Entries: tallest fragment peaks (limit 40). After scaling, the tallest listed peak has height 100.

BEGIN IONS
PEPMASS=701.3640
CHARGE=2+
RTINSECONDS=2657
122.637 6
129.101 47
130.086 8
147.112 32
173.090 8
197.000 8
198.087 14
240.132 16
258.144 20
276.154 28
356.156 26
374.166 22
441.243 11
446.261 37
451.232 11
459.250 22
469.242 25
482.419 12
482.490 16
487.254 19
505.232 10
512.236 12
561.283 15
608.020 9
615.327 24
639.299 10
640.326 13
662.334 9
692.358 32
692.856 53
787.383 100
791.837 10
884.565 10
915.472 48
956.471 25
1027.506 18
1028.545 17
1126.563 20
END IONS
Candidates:
1. ATNSLKPEDAVEK | 99%
Modified residues: none | Chemical formula: C59H100N16O23 | Theoretical neutral mass: 1400.7147 Da | Error: -0.9 ppm | Bond coverage: 9 of 12 | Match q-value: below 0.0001 | Measured neutral mass: 1400.713 Da | Stretches of unproven order: A1-T2, N3-S4, P7-E8
Ions assigned: 147.11 y1; 276.15 y2; 446.26 y4; 561.28 y5; 787.38 y7; 915.47 y8; 1028.55 y9; 615.33 y11++; 173.09 b2; 374.17 b4; 487.25 b5; 956.47 b9; 1027.51 b10; 1126.56 b11; 129.10 y1-H2O; 130.09 y1-NH3; 258.14 y2-H2O; 356.16 b4-H2O; 469.24 b5-H2O; 692.36 precursor-H2O++; 692.86 precursor-NH3++; 512.24 PEDAV internal

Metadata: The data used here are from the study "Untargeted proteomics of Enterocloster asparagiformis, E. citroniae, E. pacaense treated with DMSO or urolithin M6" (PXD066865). Anaerobic cultures treated 4 h with 50 µM urolithin M6 or DMSO; cells pelleted, PBS-washed, sonicated in Tris/NaCl lysis buffer with protease inhibitors; soluble proteins analysed by untargeted LC-MS/MS on an Orbitrap Fusion. Conditions of this sample: material: cell lysate; treatment: vehicle (DMSO); time: 4 h. Proteins were cut into peptides with trypsin. MS/MS acquired on Orbitrap Fusion.